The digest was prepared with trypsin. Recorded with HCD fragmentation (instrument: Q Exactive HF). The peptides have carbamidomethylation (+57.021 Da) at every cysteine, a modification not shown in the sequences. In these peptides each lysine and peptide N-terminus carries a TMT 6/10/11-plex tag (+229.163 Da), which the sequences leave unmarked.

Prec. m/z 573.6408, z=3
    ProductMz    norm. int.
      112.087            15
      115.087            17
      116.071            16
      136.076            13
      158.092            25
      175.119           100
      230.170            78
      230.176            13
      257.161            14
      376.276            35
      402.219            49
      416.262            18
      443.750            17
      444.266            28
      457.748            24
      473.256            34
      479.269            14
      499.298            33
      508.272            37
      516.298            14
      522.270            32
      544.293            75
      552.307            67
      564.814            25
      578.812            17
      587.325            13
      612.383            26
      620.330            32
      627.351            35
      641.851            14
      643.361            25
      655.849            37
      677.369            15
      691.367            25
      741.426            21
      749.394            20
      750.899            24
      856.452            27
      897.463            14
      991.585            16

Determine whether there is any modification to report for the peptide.
Yes, it bears oxidation on M10.

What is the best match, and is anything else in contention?
GDAAVRDELM[Oxidation]AAVR
ID confidence: secure
Lower-ranked matches: nothing close

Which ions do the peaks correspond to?
175.119 y1 | 416.262 y4 | 402.219 b2 | 473.256 b3 | 544.293 b4 | 643.361 b5 | 457.748 b7++ | 522.270 b8++ | 578.812 b9++ | 158.092 y1-NH3 | 257.161 y2-NH3 | 499.298 y5-CH4SO | 612.383 y6-CH4SO | 741.426 y7-CH4SO | 856.452 y8-CH4SO | 897.463 b7-NH3 | 516.298 a4 | 552.307 precursor-CH4SO+++ | 112.087 R-NH3 immonium | 230.170 tag ion

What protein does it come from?
26S proteasome non-ATPase regulatory subunit 6 (PSMD6, Q15008), residues 33 to 46.

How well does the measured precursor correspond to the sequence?
We calculate m/z 573.6401, so the error is +1.3 ppm.

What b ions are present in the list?
b2, b3, b4, b5, b7, b8 and b9.